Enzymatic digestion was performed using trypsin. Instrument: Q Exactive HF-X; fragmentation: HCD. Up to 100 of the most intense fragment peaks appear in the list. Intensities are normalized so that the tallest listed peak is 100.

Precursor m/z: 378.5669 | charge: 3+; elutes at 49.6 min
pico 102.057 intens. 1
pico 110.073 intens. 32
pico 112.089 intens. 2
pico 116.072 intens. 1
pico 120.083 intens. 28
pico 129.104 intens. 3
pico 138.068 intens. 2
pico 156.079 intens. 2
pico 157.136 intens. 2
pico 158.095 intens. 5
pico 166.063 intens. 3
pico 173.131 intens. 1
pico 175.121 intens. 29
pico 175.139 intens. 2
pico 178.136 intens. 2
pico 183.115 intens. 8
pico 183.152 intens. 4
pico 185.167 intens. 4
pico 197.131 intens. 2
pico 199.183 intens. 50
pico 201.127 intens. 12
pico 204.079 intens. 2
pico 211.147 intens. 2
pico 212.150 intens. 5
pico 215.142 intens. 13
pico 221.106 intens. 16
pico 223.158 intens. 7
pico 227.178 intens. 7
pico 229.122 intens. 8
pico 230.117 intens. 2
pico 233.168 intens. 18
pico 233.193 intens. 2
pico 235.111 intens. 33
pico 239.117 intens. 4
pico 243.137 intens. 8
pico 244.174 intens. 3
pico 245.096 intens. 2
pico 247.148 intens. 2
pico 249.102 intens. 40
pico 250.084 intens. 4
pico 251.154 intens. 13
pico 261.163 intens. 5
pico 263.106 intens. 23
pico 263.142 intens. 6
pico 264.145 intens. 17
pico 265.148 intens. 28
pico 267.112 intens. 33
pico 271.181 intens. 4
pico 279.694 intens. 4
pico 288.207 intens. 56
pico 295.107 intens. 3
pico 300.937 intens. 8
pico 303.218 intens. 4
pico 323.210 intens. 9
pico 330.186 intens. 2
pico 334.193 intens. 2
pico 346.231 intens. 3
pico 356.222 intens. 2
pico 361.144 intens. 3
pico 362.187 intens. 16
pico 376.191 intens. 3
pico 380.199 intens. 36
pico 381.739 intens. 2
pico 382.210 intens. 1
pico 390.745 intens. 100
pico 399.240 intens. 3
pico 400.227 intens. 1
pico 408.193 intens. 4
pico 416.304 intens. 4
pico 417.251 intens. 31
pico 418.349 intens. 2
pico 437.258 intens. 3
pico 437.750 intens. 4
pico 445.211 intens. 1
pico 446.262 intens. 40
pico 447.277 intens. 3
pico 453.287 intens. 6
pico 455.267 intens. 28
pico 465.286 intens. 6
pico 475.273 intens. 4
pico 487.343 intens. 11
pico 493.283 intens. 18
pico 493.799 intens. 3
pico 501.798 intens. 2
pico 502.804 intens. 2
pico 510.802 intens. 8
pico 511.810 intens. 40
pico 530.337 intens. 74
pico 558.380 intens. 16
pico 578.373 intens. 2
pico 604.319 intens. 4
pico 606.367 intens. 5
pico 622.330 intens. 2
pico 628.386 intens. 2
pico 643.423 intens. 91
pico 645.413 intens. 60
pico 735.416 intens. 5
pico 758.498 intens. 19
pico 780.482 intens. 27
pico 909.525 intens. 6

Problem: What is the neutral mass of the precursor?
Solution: Take the m/z, subtract 1.00728, multiply what remains by 3, and you get 1132.679 Da.

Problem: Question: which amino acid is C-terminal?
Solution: Arginine, i.e. R.

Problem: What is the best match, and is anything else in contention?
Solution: IDFLSAAIKR, 99%

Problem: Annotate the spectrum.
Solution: 112.089 immonium R-17 | 120.083 immonium F | 158.095 y1-17 | 175.121 y1 | 201.127 a2 | 229.122 b2 | 244.174 y4(2+) | 271.181 y5-17(2+) | 279.694 y5(2+) | 303.218 y2 | 323.210 y6(2+) | 376.191 b3 | 416.304 y3 | 453.287 y8(2+) | 487.343 y4 | 501.798 y9-18(2+) | 510.802 y9(2+) | 558.380 y5 | 628.386 y6-17 | 645.413 y6 | 758.498 y7
Probably co-isolated: LIEHLLEIR (3+), giving 227.178 b2 | 288.207 y2 | 356.222 b3 | 417.251 y3 | 493.283 b4 | 530.337 y4 | 606.367 b5 | 643.423 y5 | 780.482 y6 | 909.525 y7